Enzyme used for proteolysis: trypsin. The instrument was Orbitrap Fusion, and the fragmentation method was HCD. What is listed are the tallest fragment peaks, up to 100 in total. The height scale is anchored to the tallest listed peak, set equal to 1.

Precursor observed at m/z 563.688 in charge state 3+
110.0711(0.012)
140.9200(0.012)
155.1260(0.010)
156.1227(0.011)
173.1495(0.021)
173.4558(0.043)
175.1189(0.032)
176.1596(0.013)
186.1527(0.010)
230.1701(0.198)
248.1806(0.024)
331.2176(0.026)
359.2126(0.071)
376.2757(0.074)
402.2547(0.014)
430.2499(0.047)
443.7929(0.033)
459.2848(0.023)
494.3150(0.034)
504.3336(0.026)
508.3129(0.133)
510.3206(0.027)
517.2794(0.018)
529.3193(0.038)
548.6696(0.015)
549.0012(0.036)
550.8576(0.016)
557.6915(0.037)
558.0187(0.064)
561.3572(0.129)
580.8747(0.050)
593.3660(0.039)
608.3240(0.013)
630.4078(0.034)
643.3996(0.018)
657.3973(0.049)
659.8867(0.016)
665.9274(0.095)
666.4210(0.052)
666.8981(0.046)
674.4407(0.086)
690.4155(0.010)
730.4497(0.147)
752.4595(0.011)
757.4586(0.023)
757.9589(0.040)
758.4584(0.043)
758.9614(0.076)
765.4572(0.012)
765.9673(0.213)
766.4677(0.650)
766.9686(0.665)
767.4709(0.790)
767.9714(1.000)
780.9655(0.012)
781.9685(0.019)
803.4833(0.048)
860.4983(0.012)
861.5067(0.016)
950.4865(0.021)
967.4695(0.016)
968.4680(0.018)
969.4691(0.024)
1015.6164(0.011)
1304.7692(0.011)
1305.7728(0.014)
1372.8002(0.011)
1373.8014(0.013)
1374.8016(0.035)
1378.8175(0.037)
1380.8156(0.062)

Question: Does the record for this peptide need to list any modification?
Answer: Yes, modified as follows: a TMT 6/10/11-plex tag on the N-terminus, a TMT 6/10/11-plex tag on K4 and a TMT 6/10/11-plex tag on K9.

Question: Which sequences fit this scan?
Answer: (tmt)-EAVK(tmt)ELGQK(tmt)
P(correct): 0.99

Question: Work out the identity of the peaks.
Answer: 230.1701 is cleaved tag; 508.3129 is b5 2+; 561.3572 is y3; 665.9274 is y8 2+; 674.4407 is y4; 376.2757 is y1; 359.2126 is b1; 558.0187 is precursor-NH3 3+; 580.8747 is y6 2+; 657.3973 is b8 2+; 803.4833 is y5; 430.2499 is b2; 593.3660 is b7 2+; 529.3193 is b3; 557.6915 is precursor-H2O 3+; 630.4078 is y7 2+; 443.7929 is b4 2+; 504.3336 is y2; 331.2176 is a1; 402.2547 is a2; 1015.6164 is b5

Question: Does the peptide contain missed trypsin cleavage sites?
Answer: The missed-cleavage count is 1, with no cut after K4.